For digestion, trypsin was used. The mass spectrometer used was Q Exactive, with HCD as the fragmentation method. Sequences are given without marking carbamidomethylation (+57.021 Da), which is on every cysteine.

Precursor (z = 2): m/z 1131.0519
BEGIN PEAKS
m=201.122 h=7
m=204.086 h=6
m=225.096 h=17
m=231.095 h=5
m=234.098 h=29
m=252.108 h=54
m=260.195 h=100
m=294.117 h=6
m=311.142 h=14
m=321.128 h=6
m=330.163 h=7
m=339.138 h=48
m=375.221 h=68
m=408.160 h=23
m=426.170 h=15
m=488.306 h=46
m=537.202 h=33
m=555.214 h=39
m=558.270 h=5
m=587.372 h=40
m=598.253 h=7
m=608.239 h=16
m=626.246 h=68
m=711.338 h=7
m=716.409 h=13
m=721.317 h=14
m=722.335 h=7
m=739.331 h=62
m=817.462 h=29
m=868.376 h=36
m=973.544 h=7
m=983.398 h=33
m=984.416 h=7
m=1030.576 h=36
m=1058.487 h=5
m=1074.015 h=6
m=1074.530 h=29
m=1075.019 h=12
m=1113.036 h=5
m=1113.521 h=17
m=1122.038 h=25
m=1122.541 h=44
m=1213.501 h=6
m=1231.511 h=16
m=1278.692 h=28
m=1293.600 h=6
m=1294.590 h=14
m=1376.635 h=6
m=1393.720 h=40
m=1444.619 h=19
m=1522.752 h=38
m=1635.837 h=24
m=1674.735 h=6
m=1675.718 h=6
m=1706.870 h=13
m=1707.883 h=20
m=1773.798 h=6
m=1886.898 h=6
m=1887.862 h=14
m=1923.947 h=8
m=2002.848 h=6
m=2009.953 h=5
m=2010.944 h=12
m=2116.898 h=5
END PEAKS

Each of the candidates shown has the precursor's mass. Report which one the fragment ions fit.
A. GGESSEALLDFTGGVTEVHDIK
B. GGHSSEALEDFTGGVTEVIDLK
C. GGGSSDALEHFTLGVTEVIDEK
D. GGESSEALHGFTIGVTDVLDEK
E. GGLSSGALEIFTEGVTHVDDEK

B, that is, GGHSSEALEDFTGGVTEVIDLK. Matched b and y fragment ions: 4 for A, 28 for B, 1 for C, 3 for D and 2 for E.

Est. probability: 99%
Labelled peaks: internal VT 201.12; internal HS 225.10; internal TE 231.10; b3-H2O 234.10; b3 252.11; y2 260.20; a4 311.14; b4-H2O 321.13; internal VTE 330.16; b4 339.14; y3 375.22; b5-H2O 408.16; b5 426.17; y4 488.31; b6-H2O 537.20; b6 555.21; y5 587.37; a7 598.25; b7-H2O 608.24; b7 626.25; a8 711.34; y6 716.41; b8-H2O 721.32; b8 739.33; y7 817.46; b9 868.38; y9 973.54; b10 983.40; y10 1030.58; y20++ 1074.02; prec-H2O++ 1122.04; prec-NH3++ 1122.54; b12-H2O 1213.50; b12 1231.51; y12 1278.69; y13 1393.72; b15 1444.62; y14 1522.75; y15 1635.84; b17 1674.74; y16 1706.87; y16 M+1 1707.88; b18 1773.80; b19 1886.90; y19 2009.95; y19 M+1 2010.94